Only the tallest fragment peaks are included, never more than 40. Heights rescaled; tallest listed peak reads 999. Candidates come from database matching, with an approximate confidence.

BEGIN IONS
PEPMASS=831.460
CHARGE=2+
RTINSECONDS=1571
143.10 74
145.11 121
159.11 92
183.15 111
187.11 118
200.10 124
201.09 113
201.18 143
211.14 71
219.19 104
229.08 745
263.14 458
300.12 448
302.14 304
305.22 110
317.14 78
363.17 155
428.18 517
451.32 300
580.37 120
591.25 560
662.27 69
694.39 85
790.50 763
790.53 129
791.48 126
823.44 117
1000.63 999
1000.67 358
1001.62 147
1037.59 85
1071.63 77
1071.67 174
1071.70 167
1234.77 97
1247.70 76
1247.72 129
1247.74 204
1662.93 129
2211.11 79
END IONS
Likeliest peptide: SVDLPLTLEENK[iTRAQ8plex]
Probability correct: 0.70
Neutral mass: 1660.905 Da
Peak assignments:
m/z 451.32: y1
m/z 694.39: y3
m/z 823.44: y4
m/z 1037.59: y6
m/z 1247.72: y8
m/z 187.11: b2
m/z 302.14: b3
m/z 159.11: a2
m/z 305.22: whole tag

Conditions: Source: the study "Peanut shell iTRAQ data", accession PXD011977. The origin of the sample is Arachis hypogaea. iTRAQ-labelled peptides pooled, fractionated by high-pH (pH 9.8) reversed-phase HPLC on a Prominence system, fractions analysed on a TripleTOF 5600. Experimental condition: run type: fraction series; material: shell; extract: high-pH reversed-phase peptide fraction; itraq channels: mixed treatment conditions. Peptides were generated by digestion with trypsin. Spectra were acquired on TripleTOF 5600.